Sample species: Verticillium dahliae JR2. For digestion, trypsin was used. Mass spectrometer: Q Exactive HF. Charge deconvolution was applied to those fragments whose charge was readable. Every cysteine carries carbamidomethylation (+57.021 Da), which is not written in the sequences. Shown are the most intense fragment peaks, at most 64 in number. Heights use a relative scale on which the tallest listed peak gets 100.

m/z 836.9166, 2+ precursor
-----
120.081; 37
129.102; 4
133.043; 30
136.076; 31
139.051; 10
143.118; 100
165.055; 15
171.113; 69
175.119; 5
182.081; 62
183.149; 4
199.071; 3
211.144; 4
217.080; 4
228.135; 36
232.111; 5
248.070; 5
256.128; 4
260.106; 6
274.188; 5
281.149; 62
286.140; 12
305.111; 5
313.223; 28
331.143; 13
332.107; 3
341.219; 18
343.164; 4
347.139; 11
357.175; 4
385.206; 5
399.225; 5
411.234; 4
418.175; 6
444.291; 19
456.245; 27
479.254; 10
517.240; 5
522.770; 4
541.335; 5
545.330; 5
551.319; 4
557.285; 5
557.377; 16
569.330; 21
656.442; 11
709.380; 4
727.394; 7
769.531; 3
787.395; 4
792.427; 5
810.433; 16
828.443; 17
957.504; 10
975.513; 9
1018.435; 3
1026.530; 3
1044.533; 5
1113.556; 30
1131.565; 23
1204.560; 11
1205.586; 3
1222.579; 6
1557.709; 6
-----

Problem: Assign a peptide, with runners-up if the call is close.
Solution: AVGIDLGTTFSCVAVY
P(correct): 99%

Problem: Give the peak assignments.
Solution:
a2 143.118
b2 171.113
y2 281.149
y1 182.081
Imm-F 120.081
b3 228.135
Imm-Y 136.076
Imm-C(cam) 133.043
a4 313.223
b5 456.245
b6 569.330
b4 341.219
b9 828.443
b9-H2O 810.433
internal CVA 331.143
internal GID 286.140
internal SCV 347.139
b12-H2O 1204.560
b10-H2O 957.504
b10 975.513
b8 727.394
b12 1222.579
internal CV 260.106
internal SCVA 418.175
b11-H2O 1044.533
internal CV-CO 232.111
internal GIDL 399.225
internal VGID 385.206
a6 541.335
internal SC 248.070
b6-H2O 551.319

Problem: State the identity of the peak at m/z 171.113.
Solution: m/z 171.113, ion b2, the first 2 residues (AV), charge 1+.

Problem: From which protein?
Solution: Hsp70-like protein (BJF96_g302, A0A2J8E5I6), residues 7 to 22.

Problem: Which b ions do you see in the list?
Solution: b2, b3, b4, b5, b6, b8, b9, b10 and b12.

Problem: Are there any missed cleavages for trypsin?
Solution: None present.